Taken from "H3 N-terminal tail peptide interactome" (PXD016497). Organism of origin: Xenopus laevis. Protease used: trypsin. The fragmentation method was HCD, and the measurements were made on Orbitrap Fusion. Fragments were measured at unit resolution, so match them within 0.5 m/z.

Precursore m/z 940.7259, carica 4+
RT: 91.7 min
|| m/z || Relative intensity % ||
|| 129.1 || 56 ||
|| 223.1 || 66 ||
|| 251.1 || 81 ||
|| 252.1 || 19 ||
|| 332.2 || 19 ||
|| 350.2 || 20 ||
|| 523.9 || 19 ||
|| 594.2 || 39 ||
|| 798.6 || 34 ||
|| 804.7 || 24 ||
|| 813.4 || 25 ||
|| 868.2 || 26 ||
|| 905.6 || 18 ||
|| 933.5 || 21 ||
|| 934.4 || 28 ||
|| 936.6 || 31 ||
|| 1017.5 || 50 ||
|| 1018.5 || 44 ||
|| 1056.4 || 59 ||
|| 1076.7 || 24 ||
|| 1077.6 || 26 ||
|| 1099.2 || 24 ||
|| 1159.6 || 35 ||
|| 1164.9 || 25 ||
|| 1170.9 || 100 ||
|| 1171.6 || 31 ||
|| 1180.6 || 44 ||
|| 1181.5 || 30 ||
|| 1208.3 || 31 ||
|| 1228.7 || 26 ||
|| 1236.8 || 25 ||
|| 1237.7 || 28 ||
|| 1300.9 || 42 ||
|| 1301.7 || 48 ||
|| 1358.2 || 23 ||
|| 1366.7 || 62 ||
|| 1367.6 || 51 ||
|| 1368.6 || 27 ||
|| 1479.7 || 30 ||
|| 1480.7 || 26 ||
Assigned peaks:
m/z 813.4: y7
m/z 1017.5: y9 +GF
m/z 1180.6: y10 +Y
m/z 1366.7: y12 +GE
m/z 1479.7: y13 +L
m/z 804.7: y14^2 +K
m/z 1236.8: y21^2
m/z 1300.9: y22^2 +K
m/z 905.6: y23^3 +I
m/z 1056.4: y27^3
m/z 1099.2: y28^3 +E
m/z 1170.9: y30^3 +VD
m/z 1208.3: y31^3 +L
m/z 251.1: b2 +HL
m/z 350.2: b3 +V
m/z 594.2: b5 +DE
m/z 523.9: b9^2
m/z 1159.6: b10 +I
m/z 332.2: b3-18
m/z 223.1: a2
m/z 933.5: b8 or y16-18^2
m/z 934.4: b24^3 or y16-17^2
m/z 1181.5: y10 M+1
m/z 1367.6: y12 M+1
m/z 1480.7: y13 M+1
Proposed sequence: HLVDEPQNLIKQN(deam)CDQFEKLGEYGFQNALIVR
Estimated probability: 35%
Runners-up: HLVDEPQNLIKQ(deam)NCDQFEKLGEYGFQNALIVR [20%]; HLVDEPQNLIKQNCDQ(deam)FEKLGEYGFQNALIVR [20%]
The peaks do not settle the modification site.
Observed mass: 3758.874 Da